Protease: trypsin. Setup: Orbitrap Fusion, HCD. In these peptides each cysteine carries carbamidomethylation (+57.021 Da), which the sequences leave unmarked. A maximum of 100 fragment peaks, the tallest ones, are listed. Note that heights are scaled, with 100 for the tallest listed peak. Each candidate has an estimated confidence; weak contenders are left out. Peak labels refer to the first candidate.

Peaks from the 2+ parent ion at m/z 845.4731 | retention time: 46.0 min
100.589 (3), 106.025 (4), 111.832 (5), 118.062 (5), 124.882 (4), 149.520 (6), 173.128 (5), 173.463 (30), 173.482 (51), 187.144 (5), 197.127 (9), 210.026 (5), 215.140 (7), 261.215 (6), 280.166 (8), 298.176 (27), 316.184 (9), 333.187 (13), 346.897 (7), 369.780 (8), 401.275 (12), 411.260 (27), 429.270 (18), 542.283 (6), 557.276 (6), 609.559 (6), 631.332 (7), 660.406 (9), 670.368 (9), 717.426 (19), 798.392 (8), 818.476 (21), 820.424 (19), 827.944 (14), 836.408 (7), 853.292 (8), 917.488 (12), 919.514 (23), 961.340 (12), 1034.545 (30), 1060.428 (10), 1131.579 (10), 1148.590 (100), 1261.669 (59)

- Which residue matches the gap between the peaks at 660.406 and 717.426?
  The gap is 57.020, which matches glycine (G), residue mass 57.021.

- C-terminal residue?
  R, that is, arginine.

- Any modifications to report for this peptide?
  No, none to report.

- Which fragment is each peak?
  333.187 is y3 +ASR; 660.406 is y6 +TLI; 717.426 is y7 +G; 818.476 is y8 +T; 919.514 is y9 +T; 1034.545 is y10 +D; 1148.590 is y11 +N; 1261.669 is y12 +I; 631.332 is y12^2; 215.140 is b2 +LT; 316.184 is b3 +T; 429.270 is b4 +I; 1131.579 is b11; 197.127 is b2-H2O; 298.176 is b3-H2O; 411.260 is b4-H2O; 187.144 is a2; 401.275 is a4

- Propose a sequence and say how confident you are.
  LTTIINDTTGTLIASR
Estimated probability: 0.99

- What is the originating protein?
  Phosphotransferase (hxk1, B6K6J9), residues 208 to 223.